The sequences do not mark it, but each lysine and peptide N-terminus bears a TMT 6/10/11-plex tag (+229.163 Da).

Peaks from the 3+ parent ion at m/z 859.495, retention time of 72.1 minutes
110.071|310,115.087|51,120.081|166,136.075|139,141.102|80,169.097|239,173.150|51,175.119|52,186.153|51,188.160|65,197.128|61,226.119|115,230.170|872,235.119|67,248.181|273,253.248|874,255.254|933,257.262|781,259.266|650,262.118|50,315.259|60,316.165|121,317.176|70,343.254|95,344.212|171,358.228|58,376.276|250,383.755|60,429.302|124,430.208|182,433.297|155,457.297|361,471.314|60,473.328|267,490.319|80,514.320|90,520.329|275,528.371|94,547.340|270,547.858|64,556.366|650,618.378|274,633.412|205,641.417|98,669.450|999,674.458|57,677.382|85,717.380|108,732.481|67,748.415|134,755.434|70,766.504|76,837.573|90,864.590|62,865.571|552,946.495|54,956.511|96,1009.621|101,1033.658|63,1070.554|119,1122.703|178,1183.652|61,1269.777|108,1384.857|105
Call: NLVLPVPAFNVINGGSHAGNK 99%
PTMs: only the fixed ones; Chemical formula: C111[13C]8H192N30[15N]2O31; Calculated monoisotopic mass: 2575.4640 Da; Share of listed intensity explained: 45%; Bond coverage: 14 of 20; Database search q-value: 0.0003; Organism: Pisum sativum; Measured neutral mass: 2575.463 Da; Order not shown by the fragments: P7-A8, F9-I12, G14-S16
Fragment ions:
110.071|310 "immonium H",115.087|51 "unknown",120.081|166 "immonium F",136.075|139 "unknown",141.102|80 "unknown",169.097|239 "unknown",173.150|51 "unknown",175.119|52 "unknown",186.153|51 "unknown",188.160|65 "unknown",197.128|61 "unknown",226.119|115 "unknown",230.170|872 "intact tag",235.119|67 "unknown",248.181|273 "unknown",253.248|874 "unknown",255.254|933 "unknown",257.262|781 "unknown",259.266|650 "unknown",262.118|50 "unknown",315.259|60 "unknown",316.165|121 "internal-PAF",317.176|70 "unknown",343.254|95 "unknown",344.212|171 "b1",358.228|58 "unknown",376.276|250 "y1",383.755|60 "unknown",429.302|124 "a2",430.208|182 "internal-PAFN",433.297|155 "unknown",457.297|361 "b2",471.314|60 "unknown",473.328|267 "unknown",490.319|80 "y2",514.320|90 "unknown",520.329|275 "unknown",528.371|94 "a3",547.340|270 "y3",547.858|64 "unknown",556.366|650 "b3",618.378|274 "y4",633.412|205 "unknown",641.417|98 "unknown",669.450|999 "b4",674.458|57 "unknown",677.382|85 "unknown",717.380|108 "unknown",732.481|67 "unknown",748.415|134 "unknown",755.434|70 "y5",766.504|76 "b5",837.573|90 "a6",864.590|62 "unknown",865.571|552 "b6",946.495|54 "unknown",956.511|96 "y8",1009.621|101 "unknown",1033.658|63 "b8",1070.554|119 "y9",1122.703|178 "unknown",1183.652|61 "unknown",1269.777|108 "unknown",1384.857|105 "unknown"

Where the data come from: Species sampled: Lathyrus oleraceus subsp. oleraceus. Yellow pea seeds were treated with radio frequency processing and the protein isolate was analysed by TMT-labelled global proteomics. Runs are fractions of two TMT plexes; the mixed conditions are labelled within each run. The sample: material: seed protein isolate. Digestion protease: trypsin. These spectra were measured on Q Exactive.